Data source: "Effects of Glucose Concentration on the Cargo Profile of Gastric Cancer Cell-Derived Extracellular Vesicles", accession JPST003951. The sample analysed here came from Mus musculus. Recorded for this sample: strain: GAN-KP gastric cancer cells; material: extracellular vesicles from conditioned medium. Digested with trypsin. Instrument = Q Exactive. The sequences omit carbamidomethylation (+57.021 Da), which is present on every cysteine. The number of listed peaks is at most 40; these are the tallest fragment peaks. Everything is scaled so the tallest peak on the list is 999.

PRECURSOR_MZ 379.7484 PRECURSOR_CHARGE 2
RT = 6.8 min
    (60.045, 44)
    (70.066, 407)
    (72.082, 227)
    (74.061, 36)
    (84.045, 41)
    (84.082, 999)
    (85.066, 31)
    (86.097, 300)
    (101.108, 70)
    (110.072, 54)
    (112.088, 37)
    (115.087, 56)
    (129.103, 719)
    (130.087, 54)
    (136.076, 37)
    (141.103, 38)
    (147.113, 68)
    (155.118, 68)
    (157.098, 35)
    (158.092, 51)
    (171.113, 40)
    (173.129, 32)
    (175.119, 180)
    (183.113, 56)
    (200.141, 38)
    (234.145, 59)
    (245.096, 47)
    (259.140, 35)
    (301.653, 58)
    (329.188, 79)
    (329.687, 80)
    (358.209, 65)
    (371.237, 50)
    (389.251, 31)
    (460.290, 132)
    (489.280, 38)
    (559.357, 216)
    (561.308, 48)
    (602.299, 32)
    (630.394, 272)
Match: KAVALTR
Assignment confidence: firm, 99%
Close rivals: none in contention
Calculated mass: 757.4810 Da
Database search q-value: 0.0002
From protein: 1-phosphatidylinositol 4,5-bisphosphate phosphodiesterase beta-3 (Plcb3, P51432)
Protein positions: 985-991
Species: Mus musculus
Observed mass: 757.482 Da
Order not shown by the fragments: L5-T6
Ions assigned: [(72.082, "imm. V"), (74.061, "imm. T"), (84.082, "imm. K-NH3"), (86.097, "imm. L/I"), (101.108, "a_1"), (112.088, "imm. R-NH3"), (158.092, "y_1-NH3"), (175.119, "y_1"), (183.113, "b_2-NH3"), (200.141, "b_2"), (259.140, "y_2-NH3"), (371.237, "precursor-NH3 2+"), (389.251, "y_3"), (460.290, "y_4"), (559.357, "y_5"), (630.394, "y_6")]